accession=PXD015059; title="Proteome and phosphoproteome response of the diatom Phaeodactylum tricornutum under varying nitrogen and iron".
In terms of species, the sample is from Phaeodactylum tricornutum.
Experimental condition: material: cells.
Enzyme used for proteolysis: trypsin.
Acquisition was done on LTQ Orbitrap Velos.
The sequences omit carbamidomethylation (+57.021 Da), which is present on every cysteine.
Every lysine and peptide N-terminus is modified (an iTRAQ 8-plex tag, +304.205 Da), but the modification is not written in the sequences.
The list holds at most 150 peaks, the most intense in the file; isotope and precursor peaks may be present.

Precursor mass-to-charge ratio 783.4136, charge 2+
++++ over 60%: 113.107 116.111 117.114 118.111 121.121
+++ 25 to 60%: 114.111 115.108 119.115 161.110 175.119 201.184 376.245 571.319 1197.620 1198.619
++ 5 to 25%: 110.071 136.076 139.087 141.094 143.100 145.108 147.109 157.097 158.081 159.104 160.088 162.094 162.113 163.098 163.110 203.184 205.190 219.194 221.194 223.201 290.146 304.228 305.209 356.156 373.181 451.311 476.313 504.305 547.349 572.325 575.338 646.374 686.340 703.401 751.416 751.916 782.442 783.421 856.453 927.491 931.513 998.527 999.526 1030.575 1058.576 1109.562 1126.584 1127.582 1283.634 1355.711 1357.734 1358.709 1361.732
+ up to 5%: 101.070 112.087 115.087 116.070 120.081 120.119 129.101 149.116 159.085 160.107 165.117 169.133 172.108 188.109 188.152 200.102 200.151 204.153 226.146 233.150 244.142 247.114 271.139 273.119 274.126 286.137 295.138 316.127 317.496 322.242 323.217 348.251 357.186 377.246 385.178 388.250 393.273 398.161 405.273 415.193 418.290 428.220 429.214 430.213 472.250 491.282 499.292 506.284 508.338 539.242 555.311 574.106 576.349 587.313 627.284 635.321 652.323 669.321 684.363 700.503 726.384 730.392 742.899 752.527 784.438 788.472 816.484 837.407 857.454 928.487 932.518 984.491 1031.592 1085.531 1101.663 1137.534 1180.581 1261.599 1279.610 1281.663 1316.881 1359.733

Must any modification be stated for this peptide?
Yes. To be listed: oxidation on M10.

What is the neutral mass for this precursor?
Using (m/z − 1.00728) × 2, the mass is 1564.813 Da.

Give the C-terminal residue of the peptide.
Arginine, R.

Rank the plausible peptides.
  AQAAGLDVVM[Oxidation]DR - near certain

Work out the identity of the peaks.
imm Q (101.070), imm R-NH3 (112.087), reporter ion (113.107), reporter ion (114.111), reporter ion (115.108), reporter ion (116.111), reporter ion (117.114), reporter ion (118.111), reporter ion (119.115), reporter ion (120.119), reporter ion (121.121), y1 (175.119), internal AAG (200.102), internal QAA (271.139), y2-NH3 (273.119), internal GLD (286.137), y2 (290.146), cleaved tag (305.209), a1 (348.251), y3-CH4SO (373.181), b1 (376.245), b1 M+1 (377.246), y4-CH4SO (472.250), a2 (476.313), b2 (504.305), a3 (547.349), y5-CH4SO (571.319), y5-CH4SO M+1 (572.325), b3 (575.338), y5 (635.321), b4 (646.374), y6-CH4SO (686.340), b5 (703.401), precursor-CH4SO²⁺ (751.416), precursor-CH4SO²⁺ M+1 (751.916), b6 (816.484), y8-CH4SO (856.453), y8-CH4SO M+1 (857.454), y9-CH4SO (927.491), y9-CH4SO M+1 (928.487), b7 (931.513), b7 M+1 (932.518), y10-CH4SO (998.527), y10-CH4SO M+1 (999.526), b8 (1030.575), y11-CH4SO (1126.584), y11-CH4SO M+1 (1127.582)

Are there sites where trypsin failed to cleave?
None.